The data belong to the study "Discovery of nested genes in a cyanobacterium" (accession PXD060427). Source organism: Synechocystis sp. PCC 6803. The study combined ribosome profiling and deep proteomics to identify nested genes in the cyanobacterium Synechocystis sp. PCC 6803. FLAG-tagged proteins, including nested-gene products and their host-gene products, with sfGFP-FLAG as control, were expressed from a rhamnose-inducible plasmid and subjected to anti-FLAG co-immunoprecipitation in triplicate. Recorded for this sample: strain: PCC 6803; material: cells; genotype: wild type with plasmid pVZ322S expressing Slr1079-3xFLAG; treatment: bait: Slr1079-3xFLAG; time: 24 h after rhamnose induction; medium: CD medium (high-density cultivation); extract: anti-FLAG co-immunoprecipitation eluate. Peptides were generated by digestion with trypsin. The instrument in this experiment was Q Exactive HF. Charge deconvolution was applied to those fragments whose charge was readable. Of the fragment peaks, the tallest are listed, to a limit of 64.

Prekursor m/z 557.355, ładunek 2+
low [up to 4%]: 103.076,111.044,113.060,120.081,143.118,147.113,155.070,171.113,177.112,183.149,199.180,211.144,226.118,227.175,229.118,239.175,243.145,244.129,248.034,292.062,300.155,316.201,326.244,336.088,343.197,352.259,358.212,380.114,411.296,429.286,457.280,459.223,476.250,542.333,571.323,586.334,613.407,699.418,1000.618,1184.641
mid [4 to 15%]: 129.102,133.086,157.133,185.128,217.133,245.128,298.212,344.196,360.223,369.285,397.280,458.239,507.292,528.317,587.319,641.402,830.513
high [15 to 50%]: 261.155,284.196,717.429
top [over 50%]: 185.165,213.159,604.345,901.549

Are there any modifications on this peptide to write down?
No modification to report.

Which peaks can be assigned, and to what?
120.081 imm. F, 129.102 y1-H2O, 143.118 internal-VA-CO, 147.113 y1, 157.133 internal-AL-CO, 171.113 internal-VA, 183.149 internal-LP-CO, 185.128 internal-AL, 185.165 a2, 199.180 internal-LL-CO, 211.144 internal-LP, 213.159 b2, 217.133 internal-PF-CO, 227.175 internal-LL, 243.145 y2-H2O, 244.129 y2-NH3, 245.128 internal-PF, 261.155 y2, 284.196 b3, 298.212 internal-ALL, 343.197 y3-NH3, 344.196 internal-PFV, 358.212 internal-LPF, 360.223 y3, 369.285 a4, 397.280 b4, 457.280 internal-LPFV, 458.239 internal-PFVN, 507.292 y4, 587.319 y5-NH3, 604.345 y5, 717.429 y6, 830.513 y7, 901.549 y8, 1000.618 y9

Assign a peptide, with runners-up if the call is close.
LVALLPFVNK 99%

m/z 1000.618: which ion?
That peak, m/z 1000.618, is y9: the last 9 residues (VALLPFVNK), charge 1+.

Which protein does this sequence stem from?
Small ribosomal subunit protein bS18 (rpsR, P48946), residues 60 to 69.

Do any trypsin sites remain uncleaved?
No missed sites.

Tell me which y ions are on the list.
y1, y2, y3, y4, y5, y6, y7, y8 and y9.